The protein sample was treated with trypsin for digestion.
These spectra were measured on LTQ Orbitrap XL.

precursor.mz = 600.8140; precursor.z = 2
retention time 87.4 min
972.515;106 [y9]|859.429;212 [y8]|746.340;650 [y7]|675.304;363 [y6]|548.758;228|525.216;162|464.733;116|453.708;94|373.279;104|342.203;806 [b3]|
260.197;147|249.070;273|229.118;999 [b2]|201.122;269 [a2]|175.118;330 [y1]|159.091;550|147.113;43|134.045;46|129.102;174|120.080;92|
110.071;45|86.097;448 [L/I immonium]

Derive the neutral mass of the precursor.
It is 1199.613 Da, since (m/z − 1.00728) × 2 gives that value.

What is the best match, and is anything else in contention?
#1 VELLAGEQADR - very high